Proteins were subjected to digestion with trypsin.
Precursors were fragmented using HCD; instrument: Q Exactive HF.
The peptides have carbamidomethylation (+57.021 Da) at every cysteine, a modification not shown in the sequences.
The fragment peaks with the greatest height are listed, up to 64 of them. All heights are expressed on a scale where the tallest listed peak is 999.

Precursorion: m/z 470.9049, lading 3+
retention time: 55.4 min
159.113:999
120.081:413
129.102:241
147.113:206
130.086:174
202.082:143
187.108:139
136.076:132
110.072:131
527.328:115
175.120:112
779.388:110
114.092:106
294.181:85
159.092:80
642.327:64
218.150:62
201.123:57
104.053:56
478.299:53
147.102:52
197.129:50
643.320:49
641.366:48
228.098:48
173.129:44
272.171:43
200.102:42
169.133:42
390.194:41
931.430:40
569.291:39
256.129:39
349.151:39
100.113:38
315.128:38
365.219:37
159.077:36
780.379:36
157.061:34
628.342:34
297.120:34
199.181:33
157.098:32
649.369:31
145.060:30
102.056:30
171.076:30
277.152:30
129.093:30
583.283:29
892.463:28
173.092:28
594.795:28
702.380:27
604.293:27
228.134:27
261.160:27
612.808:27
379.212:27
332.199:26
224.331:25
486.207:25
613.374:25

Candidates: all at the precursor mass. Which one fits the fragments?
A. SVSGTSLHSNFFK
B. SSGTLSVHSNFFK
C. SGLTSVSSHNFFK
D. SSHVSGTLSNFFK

Choose A, SVSGTSLHSNFFK. Matched b and y ions stand at 9 for A, 5 for B, 5 for C and 3 for D.

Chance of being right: 99%
Ion assignments:
159.113,a2
120.081,imm. F
129.102,y1-H2O
147.113,y1
130.086,y1-NH3
202.082,int. SN
187.108,b2
110.072,imm. H
779.388,y6
294.181,y2
642.327,y5
201.123,int. SL
173.129,int. SL-CO
390.194,y6²⁺
569.291,y10²⁺
256.129,b3-H2O
349.151,int. SNF
159.077,int. GT
145.060,int. SG
277.152,y2-NH3
892.463,y7
604.293,y11-NH3²⁺
612.808,y11²⁺
486.207,int. HSNF